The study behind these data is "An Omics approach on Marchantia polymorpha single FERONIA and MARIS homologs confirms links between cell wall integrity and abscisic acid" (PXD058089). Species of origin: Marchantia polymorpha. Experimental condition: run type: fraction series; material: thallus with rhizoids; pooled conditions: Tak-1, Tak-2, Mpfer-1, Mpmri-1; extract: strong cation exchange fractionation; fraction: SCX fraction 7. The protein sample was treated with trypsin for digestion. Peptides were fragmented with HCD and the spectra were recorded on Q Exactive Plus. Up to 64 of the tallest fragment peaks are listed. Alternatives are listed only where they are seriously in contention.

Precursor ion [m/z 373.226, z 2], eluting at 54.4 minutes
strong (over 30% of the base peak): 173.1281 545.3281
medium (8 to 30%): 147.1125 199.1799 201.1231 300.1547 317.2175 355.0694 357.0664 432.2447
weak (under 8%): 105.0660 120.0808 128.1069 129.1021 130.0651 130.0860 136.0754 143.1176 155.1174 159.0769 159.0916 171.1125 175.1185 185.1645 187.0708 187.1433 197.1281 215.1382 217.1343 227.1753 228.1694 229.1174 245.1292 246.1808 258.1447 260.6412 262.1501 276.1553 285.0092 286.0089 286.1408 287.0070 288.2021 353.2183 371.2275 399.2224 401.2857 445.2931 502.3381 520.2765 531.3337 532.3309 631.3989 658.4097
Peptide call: SILDAVK, 65%; or SLLDAVK, 35%
The I/L forms fit the peaks equally well.
Precursor neutral mass: 744.437 Da
Identified fragments for the leading candidate: {"129.10": "y1-H2O", "130.09": "y1-NH3", "143.12": "AV-CO internal", "147.11": "y1", "159.08": "DA-CO internal", "171.11": "AV internal", "173.13": "a2", "187.07": "DA internal", "199.18": "IL-CO internal", "201.12": "b2", "227.18": "IL internal", "228.17": "y2-H2O", "229.12": "LD internal", "246.18": "y2", "286.14": "DAV internal", "300.15": "LDA internal", "317.22": "y3", "399.22": "LDAV internal", "432.24": "y4", "545.33": "y5", "658.41": "y6"}